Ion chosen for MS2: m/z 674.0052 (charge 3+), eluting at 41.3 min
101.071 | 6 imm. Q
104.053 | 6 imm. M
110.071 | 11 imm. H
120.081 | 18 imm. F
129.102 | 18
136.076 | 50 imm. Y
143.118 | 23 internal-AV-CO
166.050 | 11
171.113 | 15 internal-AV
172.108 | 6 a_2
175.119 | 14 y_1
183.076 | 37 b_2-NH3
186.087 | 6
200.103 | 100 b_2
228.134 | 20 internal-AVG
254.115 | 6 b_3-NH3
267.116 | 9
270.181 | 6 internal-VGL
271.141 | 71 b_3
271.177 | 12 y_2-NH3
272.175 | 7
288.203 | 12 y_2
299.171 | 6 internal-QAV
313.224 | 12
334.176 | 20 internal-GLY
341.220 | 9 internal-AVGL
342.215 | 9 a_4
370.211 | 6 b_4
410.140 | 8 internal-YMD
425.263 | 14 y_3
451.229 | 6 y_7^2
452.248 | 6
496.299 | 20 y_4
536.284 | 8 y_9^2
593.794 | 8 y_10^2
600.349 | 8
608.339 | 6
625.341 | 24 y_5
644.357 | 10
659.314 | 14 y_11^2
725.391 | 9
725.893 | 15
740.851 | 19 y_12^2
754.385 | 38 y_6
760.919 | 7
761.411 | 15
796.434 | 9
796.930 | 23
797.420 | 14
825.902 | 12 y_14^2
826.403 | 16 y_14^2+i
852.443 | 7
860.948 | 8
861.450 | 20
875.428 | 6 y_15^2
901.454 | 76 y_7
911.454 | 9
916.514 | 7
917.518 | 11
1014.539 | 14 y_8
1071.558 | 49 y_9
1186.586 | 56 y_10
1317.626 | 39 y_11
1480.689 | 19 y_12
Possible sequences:
#1 AQAVGLYMDGLFEEAHLR - very high
PTMs: none
Calculated monoisotopic mass: 2018.9884 Da
Precursor mass error: +2.7 ppm
Intensity explained: 79%
Bond coverage: 15 of 17
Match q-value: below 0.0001
Protein's organism: Akkermansia muciniphila
Observed mass: 2018.994 Da
Residues whose order the peaks leave open: A1-Q2, G5-L6

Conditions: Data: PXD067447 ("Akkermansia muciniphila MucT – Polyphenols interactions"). Species of origin: Akkermansia muciniphila ATCC BAA-835. Sample details: strain: MucT (ATCC BAA-835); material: cells; medium: basal medium; treatment: vehicle control; time: 12 h. Protein digestion was performed with trypsin. Instrument: Orbitrap Exploris 480, HCD.